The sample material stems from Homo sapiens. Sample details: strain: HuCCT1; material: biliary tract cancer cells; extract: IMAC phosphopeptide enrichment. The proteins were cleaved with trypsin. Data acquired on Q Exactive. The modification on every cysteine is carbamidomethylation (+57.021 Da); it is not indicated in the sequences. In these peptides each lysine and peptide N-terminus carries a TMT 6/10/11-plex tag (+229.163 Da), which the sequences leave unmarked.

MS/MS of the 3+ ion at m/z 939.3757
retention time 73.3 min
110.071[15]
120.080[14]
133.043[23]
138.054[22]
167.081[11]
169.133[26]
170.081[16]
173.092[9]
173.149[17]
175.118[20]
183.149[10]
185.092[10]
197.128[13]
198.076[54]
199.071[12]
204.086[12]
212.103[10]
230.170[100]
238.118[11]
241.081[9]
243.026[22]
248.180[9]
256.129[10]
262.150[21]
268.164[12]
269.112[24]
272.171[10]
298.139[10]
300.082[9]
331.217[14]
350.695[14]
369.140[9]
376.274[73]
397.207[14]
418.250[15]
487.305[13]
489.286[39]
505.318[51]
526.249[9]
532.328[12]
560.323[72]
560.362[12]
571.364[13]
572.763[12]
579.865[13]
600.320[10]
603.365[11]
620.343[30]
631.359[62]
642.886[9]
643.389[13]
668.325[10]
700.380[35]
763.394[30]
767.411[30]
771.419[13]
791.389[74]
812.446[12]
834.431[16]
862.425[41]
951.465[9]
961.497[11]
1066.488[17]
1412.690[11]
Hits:
* TSAAACAVT[+79.9663]DLS[+79.9663]DDS[+79.9663]DFDEK (strong)
Modified residues: phosphorylation on T9, phosphorylation on S12 and phosphorylation on S15
Error: +2.2 ppm
Cleavages seen: 12 of 19
Species: Homo sapiens
Observed mass: 2815.105 Da
Residues the ladder does not order: T9-D16
Ion assignments:
110.071[15] ?
120.080[14] imm(F)
133.043[23] imm(C(cam))
138.054[22] ?
167.081[11] ?
169.133[26] ?
170.081[16] ?
173.092[9] ?
173.149[17] ?
175.118[20] ?
183.149[10] ?
185.092[10] ?
197.128[13] ?
198.076[54] ?
199.071[12] ?
204.086[12] ?
212.103[10] ?
230.170[100] intact tag
238.118[11] ?
241.081[9] ?
243.026[22] ?
248.180[9] ?
256.129[10] ?
262.150[21] ?
268.164[12] ?
269.112[24] ?
272.171[10] ?
298.139[10] ?
300.082[9] ?
331.217[14] b1
350.695[14] ?
369.140[9] ?
376.274[73] y1
397.207[14] ?
418.250[15] b2
487.305[13] y2-H2O
489.286[39] b3
505.318[51] y2
526.249[9] ?
532.328[12] a4
560.323[72] b4
560.362[12] ?
571.364[13] ?
572.763[12] ?
579.865[13] ?
600.320[10] ?
603.365[11] a5
620.343[30] y3
631.359[62] b5
642.886[9] ?
643.389[13] ?
668.325[10] ?
700.380[35] ?
763.394[30] a6
767.411[30] y4
771.419[13] ?
791.389[74] b6
812.446[12] ?
834.431[16] a7
862.425[41] b7
951.465[9] y6-H3PO4
961.497[11] b8
1066.488[17] y7-H3PO4
1412.690[11] ?